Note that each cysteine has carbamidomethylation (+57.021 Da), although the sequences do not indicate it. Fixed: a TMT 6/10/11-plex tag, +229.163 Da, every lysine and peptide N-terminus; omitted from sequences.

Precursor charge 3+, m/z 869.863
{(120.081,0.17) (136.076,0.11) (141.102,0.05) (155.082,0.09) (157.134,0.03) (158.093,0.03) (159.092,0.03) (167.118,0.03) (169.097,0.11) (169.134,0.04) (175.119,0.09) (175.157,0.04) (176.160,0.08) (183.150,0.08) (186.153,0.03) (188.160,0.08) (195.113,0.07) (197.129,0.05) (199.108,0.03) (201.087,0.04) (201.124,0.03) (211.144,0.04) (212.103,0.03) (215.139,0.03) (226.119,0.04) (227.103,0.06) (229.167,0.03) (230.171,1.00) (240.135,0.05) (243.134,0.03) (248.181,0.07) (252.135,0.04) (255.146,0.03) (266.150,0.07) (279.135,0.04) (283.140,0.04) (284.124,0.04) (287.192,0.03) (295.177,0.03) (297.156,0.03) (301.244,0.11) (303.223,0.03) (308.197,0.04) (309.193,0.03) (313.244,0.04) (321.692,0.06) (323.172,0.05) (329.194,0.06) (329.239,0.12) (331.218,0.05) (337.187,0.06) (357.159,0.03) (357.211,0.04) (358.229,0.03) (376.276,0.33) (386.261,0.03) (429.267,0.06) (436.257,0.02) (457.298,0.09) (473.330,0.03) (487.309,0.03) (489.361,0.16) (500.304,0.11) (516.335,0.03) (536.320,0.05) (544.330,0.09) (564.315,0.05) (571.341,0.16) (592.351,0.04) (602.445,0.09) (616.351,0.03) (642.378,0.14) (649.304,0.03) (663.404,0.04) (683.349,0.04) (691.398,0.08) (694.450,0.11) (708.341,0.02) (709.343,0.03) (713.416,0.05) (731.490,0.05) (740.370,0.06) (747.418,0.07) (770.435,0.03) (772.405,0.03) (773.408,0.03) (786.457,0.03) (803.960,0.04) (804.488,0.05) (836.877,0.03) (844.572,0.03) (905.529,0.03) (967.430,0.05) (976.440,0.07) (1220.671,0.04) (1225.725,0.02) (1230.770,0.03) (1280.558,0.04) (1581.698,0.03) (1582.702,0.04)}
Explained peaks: 376.276 [y1] | 489.361 [y2] | 602.445 [y3] | 731.490 [y4] | 844.572 [y5] | 694.450 [y8++] | 329.239 [b1] | 457.298 [b2] | 544.330 [b3] | 691.398 [b4] | 804.488 [b5] | 905.529 [b6] | 1220.671 [b9] | 301.244 [a1] | 516.335 [a3] | 663.404 [a4] | 120.081 [immonium F] | 230.171 [whole tag]
Ranking:
1. VQSFLTSLDGEKLELLK (prob. 0.90)
PTMs: only the fixed ones; Calculated mass: 2606.5503 Da; Matched intensity: 40%; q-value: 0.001; Protein match: Protein Noxp20 (Fam114a1, Q9D281); Protein positions: 317-333; Species: Mus musculus; Precursor neutral mass: 2606.567 Da

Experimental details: This one is from Mus musculus. Sample conditions: material: liver. The digesting enzyme was trypsin. Instrument used: Q Exactive HF.